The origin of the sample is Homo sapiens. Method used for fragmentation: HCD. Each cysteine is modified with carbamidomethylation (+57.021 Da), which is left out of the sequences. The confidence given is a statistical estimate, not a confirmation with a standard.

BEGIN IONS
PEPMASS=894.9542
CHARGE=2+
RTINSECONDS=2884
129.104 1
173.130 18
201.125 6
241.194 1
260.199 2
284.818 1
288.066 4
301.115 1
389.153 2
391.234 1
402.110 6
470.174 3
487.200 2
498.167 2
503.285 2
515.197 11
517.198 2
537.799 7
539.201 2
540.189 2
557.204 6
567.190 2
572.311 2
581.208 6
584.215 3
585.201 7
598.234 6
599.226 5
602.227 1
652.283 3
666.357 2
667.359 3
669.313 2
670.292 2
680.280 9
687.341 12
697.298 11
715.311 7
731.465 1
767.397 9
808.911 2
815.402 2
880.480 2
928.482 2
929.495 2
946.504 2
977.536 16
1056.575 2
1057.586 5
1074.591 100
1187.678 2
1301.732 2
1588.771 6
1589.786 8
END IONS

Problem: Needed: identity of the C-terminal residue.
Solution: K, that is, lysine.

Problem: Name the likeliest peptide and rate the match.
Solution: (ac)-VCGENLPPLTYDQLK
Probability: 99%
Not ruled out: none close

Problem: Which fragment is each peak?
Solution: y2 260.199, y4 503.285, y5 666.357, y6 767.397, y7 880.480, y8 977.536, y9 1074.591, y9++ 537.799, y10 1187.678, y11 1301.732, b5 602.227, b6 715.311, y1-H2O 129.104, y9-H2O 1056.575, y14-H2O++ 815.402, b4-H2O 470.174, b5-H2O 584.215, b5-NH3 585.201, b6-H2O 697.298, int(GEN) 301.115, int(PPLTY) 572.311, int(PPLTYD) 687.341

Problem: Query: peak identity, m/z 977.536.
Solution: The ion y8 accounts for m/z 977.536: the last 8 residues (PLTYDQLK), charge 1+.

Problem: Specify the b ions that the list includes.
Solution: b5 and b6.

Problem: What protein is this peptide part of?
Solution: Lanosterol 14-alpha demethylase (CYP51A1, Q16850), residues 350 to 364.

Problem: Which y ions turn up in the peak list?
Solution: y2, y4, y5, y6, y7, y8, y9, y10 and y11.